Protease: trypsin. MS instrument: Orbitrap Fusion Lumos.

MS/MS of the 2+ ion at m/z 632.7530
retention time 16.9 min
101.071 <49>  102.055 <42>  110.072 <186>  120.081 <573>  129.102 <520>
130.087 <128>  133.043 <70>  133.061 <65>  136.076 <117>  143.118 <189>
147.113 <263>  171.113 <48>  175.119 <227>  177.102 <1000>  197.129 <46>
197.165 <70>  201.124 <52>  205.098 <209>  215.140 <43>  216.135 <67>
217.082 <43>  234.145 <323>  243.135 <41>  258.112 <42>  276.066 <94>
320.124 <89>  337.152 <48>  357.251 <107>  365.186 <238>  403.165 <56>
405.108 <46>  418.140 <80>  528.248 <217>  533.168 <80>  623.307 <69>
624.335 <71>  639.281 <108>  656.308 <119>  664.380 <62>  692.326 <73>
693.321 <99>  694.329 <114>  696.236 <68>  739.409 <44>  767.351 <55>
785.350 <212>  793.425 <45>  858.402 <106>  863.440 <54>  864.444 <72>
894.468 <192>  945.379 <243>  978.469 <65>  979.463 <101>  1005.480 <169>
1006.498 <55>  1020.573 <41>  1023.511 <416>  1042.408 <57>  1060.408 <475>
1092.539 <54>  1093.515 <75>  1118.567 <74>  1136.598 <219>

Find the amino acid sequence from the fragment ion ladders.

The precursor at m/z 632.7530 with charge 2+ has a neutral mass of 1263.491 Da.

y series | from C-terminus | start H2O + H+ (19.018):
y1 147.113: +128.095 = K
y2 234.145: +87.032 = S
y3 365.186: +131.041 = M
y4 528.248: +163.062 = Y
y5 656.308: +128.060 = Q
y6 785.350: +129.042 = E
y7 945.379: +160.029 = C(+57.02)
y8 1060.408: +115.029 = D
Delta mass, final y ion to intact peptide (MH+): 204.09 = maybe F + G; order not shown

In the b series, reading runs from the N-terminus and begins at a proton (1.007):
b2 205.098: +204.091 = maybe F + G; order not shown
b3 320.124: +115.026 = D

Putting the steps together: {204.091}DC(cam)EQYMSK. This is not a full sequence.

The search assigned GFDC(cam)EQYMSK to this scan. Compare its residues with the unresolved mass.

The gap of 204.091 is GF, calculated 204.090.
The peptide's calculated mass is 1263.490 Da.

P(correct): 99%
Assigned peaks: Q immonium 101.07, E immonium 102.06, F immonium 120.08, y1-H2O+ 129.10, y1-NH3+ 130.09, C(cam) immonium 133.04, Y immonium 136.08, y1+ 147.11, a2+ 177.10, b2+ 205.10, y2-H2O+ 216.14, y2+ 234.15, internal DC(cam) 276.07, b3+ 320.12, y3+ 365.19, internal DC(cam)E 405.11, internal C(cam)EQ 418.14, y4+ 528.25, internal DC(cam)EQ 533.17, y5-NH3+ 639.28, y5+ 656.31, y6+ 785.35, y7+ 945.38, y8+ 1060.41